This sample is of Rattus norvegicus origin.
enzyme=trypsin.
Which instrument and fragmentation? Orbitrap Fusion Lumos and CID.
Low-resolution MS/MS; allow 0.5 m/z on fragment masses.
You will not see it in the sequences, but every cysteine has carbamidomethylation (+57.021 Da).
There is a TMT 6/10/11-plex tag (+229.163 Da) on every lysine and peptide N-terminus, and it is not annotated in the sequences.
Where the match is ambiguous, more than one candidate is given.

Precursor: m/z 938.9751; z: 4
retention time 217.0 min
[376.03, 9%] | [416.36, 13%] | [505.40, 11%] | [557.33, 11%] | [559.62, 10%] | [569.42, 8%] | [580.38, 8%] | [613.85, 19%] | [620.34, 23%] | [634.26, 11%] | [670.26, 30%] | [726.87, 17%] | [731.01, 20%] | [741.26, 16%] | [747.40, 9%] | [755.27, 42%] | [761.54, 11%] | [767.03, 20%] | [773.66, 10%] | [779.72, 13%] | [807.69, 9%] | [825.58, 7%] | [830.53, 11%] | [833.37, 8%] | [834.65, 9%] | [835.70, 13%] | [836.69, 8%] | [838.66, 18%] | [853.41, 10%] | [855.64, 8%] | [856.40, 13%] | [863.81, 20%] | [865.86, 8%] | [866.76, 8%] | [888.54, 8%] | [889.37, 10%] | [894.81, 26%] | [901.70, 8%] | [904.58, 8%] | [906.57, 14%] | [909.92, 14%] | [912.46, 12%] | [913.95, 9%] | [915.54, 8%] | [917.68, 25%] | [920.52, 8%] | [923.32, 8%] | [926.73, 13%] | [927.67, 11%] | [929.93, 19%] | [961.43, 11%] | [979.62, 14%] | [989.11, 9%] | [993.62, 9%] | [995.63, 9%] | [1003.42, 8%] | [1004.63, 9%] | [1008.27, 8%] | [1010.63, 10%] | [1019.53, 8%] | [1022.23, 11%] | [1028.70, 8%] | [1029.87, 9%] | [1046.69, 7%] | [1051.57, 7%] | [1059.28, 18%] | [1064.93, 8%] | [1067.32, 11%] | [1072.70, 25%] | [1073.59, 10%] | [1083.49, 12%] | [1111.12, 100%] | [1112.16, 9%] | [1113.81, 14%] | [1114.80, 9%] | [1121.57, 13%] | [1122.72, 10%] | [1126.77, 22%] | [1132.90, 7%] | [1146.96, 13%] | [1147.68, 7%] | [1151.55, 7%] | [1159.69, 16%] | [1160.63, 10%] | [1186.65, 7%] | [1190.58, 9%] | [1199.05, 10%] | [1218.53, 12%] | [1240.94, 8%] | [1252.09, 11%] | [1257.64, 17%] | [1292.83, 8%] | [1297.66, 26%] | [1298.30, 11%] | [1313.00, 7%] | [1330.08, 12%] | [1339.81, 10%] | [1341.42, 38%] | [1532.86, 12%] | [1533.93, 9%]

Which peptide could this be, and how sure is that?
DIYYSSMEEICGGEKPYLSPDILEEK [99%]

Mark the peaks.
505.40 → y2
634.26 → y3
747.40 → y4
1072.70 → y7
580.38 → y8++
1532.86 → y11
1067.32 → y15++
1218.53 → b8
1111.12 → b15++
1297.66 → b18++
1341.42 → b19++
853.41 → b5-H2O
1159.69 → y8 or b16++
1073.59 → y7 isotope
1533.93 → y11 isotope

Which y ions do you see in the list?
y2, y3, y4, y7, y8, y11 and y15.